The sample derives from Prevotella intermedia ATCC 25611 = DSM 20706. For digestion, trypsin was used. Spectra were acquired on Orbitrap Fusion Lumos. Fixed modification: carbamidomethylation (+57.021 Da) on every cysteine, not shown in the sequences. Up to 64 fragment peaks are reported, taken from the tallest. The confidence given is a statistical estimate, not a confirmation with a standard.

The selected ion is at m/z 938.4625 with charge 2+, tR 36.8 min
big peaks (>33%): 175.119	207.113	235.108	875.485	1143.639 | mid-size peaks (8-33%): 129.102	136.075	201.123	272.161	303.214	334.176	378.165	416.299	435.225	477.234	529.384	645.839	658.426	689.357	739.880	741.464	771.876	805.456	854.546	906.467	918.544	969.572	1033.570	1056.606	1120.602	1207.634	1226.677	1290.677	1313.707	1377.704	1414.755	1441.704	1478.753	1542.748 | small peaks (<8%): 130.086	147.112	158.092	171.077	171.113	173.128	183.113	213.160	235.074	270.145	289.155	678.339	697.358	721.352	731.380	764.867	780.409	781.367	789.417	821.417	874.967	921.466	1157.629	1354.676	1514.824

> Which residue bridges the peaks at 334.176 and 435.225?
Spacing 101.049 -> threonine (T), residue mass 101.048.

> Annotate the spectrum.
immonium Y (136.075), y1-NH3+ (158.092), internal AV (171.113), internal VT-CO (173.128), y1+ (175.119), internal VT-H2O (183.113), internal VT (201.123), a2+ (207.113), internal SM[Oxidation] (235.074), b2+ (235.108), internal AVT (272.161), y2+ (303.214), b3+ (334.176), y3+ (416.299), b4+ (435.225), y4+ (529.384), y5+ (658.426), y12-CH4SO++ (689.357), y12++ (721.352), y13-CH4SO++ (739.880), y6-CH4SO+ (741.464), y13++ (771.876), y14-CH4SO++ (789.417), y6+ (805.456), y14++ (821.417), y7-CH4SO+ (854.546), parent-CH4SO++ (906.467), y7+ (918.544), y8-CH4SO+ (969.572), y8+ (1033.570), y9-CH4SO+ (1056.606), y9+ (1120.602), y10-CH4SO+ (1143.639), y10+ (1207.634), y11-CH4SO+ (1290.677), y11+ (1354.676), y12-CH4SO+ (1377.704), y12+ (1441.704), y13-CH4SO+ (1478.753), y13+ (1542.748)

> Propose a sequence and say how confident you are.
YAVTSM[Oxidation]SSDIM[Oxidation]EILKR [99%]

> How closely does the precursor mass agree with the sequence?
With a calculated m/z of 938.4632, the error comes to -0.7 ppm.